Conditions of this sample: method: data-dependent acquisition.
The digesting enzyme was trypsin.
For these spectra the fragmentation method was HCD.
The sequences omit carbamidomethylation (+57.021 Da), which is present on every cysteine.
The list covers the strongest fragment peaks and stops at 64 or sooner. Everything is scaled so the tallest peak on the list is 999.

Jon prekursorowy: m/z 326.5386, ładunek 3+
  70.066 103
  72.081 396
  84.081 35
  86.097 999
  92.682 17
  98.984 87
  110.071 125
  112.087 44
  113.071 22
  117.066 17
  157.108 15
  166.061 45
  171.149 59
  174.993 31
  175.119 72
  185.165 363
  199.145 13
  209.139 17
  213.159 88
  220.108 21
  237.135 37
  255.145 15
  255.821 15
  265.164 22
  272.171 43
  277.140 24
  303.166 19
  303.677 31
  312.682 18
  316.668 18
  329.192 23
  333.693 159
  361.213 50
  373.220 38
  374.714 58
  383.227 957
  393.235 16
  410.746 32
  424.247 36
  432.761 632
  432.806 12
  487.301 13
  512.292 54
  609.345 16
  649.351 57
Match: LVVHRTPR
Confidence in the match: 0.99
Mods: none
Formula: C43H76N16O10
Mass error: +1.0 ppm
Backbone bonds with an ion: 7 of 7
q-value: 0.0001
Precursor neutral mass: 976.594 Da
Order not shown by the fragments: none
Explained peaks:
- y1, 175.119
- y2, 272.171
- y3, 373.220
- y4++, 265.164
- y5++, 333.693
- y6++, 383.227
- y6+++, 255.821
- y7++, 432.761
- b2, 213.159
- y1-H2O, 157.108
- y2-NH3, 255.145
- y4-NH3, 512.292
- y5-NH3, 649.351
- y6-NH3++, 374.714
- y7-NH3++, 424.247
- a2, 185.165
- int VV-CO, 171.149
- int VV, 199.145
- int VH-CO, 209.139
- int VH, 237.135
- int VHR, 393.235
- imm(P), 70.066
- imm(V), 72.081
- imm(L/I), 86.097
- imm(H), 110.071
- imm(R-NH3), 112.087